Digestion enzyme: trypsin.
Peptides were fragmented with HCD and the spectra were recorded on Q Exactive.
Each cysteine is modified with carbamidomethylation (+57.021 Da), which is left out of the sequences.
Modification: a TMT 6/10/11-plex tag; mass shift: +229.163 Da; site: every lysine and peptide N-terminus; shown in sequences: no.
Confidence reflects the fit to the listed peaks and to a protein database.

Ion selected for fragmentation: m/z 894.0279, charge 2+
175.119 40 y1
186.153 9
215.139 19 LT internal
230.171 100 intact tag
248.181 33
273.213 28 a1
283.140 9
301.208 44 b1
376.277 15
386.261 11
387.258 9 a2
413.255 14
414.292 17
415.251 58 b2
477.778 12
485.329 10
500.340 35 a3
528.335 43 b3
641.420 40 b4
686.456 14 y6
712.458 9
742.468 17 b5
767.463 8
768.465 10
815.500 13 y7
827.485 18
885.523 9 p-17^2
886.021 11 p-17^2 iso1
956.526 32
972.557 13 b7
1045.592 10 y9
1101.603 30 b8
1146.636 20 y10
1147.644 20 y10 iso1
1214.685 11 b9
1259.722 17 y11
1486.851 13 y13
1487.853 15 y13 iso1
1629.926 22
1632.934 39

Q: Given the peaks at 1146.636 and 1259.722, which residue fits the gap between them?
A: The step is 113.086; leucine or isoleucine (L/I) has residue mass 113.084 and matches it.

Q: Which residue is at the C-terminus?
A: Arginine, i.e. R.

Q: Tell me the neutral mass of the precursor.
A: Evaluating 2 × (m/z − 1.00728) gives 1786.041 Da.

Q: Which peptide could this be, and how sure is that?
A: ANLLTTEEILTLAR
Reliability: 99%
Next best: none

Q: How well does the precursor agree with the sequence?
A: Theoretical m/z = 894.0274, thus error = +0.5 ppm.

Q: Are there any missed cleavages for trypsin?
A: It has none.

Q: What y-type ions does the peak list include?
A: y1, y6, y7, y9, y10, y11 and y13.

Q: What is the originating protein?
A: Molybdenum cofactor biosynthesis protein 1 (MOCS1, Q9NZB8), residues 99 to 112.